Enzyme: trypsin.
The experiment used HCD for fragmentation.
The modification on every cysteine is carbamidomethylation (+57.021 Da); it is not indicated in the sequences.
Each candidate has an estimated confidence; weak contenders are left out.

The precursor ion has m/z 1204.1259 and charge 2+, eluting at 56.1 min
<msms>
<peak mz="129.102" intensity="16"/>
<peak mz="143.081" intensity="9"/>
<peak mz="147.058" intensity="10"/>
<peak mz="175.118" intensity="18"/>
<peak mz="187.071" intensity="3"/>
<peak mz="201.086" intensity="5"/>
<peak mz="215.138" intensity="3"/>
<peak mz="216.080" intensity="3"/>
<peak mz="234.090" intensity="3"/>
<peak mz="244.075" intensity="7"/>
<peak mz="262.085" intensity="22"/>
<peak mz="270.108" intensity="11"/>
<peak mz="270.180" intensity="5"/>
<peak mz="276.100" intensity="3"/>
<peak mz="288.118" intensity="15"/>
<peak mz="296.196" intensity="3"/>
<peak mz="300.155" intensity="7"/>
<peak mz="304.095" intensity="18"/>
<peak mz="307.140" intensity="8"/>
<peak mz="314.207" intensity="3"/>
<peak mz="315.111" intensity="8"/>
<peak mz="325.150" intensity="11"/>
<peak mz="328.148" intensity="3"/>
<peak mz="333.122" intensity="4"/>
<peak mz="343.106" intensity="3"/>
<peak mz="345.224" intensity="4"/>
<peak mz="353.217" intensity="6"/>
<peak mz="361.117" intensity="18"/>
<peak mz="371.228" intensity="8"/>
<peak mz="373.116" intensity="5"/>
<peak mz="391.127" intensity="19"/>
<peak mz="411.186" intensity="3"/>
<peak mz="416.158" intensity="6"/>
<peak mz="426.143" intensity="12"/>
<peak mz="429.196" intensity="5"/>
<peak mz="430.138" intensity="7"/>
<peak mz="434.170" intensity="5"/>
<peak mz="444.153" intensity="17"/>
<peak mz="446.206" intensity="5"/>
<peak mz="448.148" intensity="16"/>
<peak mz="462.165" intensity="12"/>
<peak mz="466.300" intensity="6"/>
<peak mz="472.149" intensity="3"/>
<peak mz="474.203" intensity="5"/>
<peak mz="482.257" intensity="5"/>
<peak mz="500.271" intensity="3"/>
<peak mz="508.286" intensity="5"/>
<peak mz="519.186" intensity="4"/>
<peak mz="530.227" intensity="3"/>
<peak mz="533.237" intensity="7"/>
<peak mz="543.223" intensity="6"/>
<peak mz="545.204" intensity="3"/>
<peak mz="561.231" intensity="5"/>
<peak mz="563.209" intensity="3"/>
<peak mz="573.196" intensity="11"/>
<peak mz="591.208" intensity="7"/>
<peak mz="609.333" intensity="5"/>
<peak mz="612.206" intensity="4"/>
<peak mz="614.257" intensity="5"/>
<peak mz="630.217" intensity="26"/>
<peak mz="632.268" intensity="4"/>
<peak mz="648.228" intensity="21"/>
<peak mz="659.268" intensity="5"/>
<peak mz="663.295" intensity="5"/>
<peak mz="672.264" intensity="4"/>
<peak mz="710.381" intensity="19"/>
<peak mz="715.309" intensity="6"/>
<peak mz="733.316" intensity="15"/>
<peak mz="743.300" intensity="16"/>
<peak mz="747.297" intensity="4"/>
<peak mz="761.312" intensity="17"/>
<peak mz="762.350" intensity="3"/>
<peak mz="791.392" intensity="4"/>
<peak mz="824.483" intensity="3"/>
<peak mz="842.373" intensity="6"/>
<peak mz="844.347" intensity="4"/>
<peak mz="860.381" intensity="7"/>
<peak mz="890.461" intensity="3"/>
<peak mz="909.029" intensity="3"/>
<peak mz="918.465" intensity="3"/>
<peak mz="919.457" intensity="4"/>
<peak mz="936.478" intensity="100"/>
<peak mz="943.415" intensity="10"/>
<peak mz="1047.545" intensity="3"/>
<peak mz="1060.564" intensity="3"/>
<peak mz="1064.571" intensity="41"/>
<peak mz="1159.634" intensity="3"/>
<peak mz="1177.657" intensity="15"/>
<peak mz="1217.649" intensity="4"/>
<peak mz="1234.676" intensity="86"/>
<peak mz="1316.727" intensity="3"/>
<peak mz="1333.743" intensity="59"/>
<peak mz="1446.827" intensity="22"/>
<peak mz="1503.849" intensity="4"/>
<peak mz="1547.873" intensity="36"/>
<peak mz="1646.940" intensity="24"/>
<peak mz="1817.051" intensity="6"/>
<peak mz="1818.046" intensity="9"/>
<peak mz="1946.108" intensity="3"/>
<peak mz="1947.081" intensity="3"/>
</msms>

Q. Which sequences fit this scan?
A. (+43.01)-EASMEGIVTIVGLKPETTYAVR
Chance of being right: 99%
Not ruled out: none found

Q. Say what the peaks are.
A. 175.118 y1; 187.071 int. EG; 215.138 int. TI; 270.180 int. GIV; 296.196 int. IVT-H2O; 300.155 int. EGI; 314.207 int. IVT; 328.148 int. PET; 345.224 y3; 371.228 int. GIVT; 429.196 int. PETT; 434.170 a4; 444.153 b4-H2O; 462.165 b4; 508.286 y4; 563.209 a5; 573.196 b5-H2O; 591.208 b5; 609.333 y5; 630.217 b6-H2O; 648.228 b6; 663.295 int. PETTYA; 710.381 y6; 733.316 a7; 743.300 b7-H2O; 761.312 b7; 842.373 b8-H2O; 860.381 b8; 909.029 y17^2; 918.465 y8-H2O; 919.457 y8-NH3; 936.478 y8; 943.415 b9-H2O; 1047.545 y9-NH3; 1064.571 y9; 1159.634 y10-H2O; 1177.657 y10; 1217.649 y11-NH3; 1234.676 y11; 1316.727 y12-NH3; 1333.743 y12; 1446.827 y13; 1547.873 y14; 1646.940 y15; 1817.051 y17; 1818.046 y17 13C

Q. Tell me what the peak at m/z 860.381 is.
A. Identity of m/z 860.381: b8 - the first 8 residues (EASMEGIV), charge 1+.

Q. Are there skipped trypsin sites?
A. None present.

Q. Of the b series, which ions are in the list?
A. b4, b5, b6, b7 and b8.